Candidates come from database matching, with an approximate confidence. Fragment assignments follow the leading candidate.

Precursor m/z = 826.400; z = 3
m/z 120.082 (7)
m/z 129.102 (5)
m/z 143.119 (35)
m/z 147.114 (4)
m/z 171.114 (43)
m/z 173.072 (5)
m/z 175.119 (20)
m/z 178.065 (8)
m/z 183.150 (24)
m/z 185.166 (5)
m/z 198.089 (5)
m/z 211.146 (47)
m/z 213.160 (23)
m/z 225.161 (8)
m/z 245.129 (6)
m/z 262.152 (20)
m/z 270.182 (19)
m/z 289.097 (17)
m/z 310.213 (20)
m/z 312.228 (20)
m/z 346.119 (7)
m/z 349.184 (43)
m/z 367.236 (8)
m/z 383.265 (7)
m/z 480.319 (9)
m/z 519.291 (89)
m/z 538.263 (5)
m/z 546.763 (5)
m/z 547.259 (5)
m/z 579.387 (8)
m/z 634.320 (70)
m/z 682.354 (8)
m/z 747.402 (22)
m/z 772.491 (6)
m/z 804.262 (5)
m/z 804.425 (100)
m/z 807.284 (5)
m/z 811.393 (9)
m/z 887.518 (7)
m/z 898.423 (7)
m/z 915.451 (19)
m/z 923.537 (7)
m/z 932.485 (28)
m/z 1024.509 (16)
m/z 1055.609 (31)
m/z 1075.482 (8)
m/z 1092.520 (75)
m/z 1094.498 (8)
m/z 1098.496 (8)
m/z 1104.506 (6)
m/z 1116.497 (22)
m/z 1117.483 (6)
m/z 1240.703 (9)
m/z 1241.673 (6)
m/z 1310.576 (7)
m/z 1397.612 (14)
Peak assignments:
mz,ion
143.12,a2
171.11,b2
175.12,y1
183.15,internal PL-CO
185.17,internal LV-CO
211.15,internal PL
213.16,internal LV
245.13,y2-NH3
262.15,y2
270.18,b3
289.10,internal C[Carbamidomethyl]Q
310.21,internal LVP
346.12,internal C[Carbamidomethyl]QG
349.18,y3
367.24,b4
480.32,b5
519.29,y5
546.76,y10++
579.39,b6
634.32,y6
747.40,y7
804.43,y8
915.45,y9-NH3
932.49,y9
1075.48,y10-NH3
1092.52,y10
1104.51,y20++
1310.58,y11
1397.61,y12
First choice: GLVPLVGSNNESW[Dioxidation]C[Carbamidomethyl]QGLDGLSSR
Match confidence: high
Other candidates: none in contention
Monoisotopic mass: 2476.1653 Da
Share of listed intensity explained: 77%
Bond coverage: 16 of 22
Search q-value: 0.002
Precursor neutral mass: 2476.178 Da
Order not fixed by the main ion series: G1-L2, G7-E11, G19-L20

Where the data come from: The sample under study is from Arabidopsis thaliana. Recorded for this sample: strain: Col-0; genotype: wild type; material: seedlings (cotyledons); treatment: none (no lincomycin); time: 6 days after sowing; extract: soluble protein fraction. Digestion was done with trypsin. Source instrument: Q Exactive.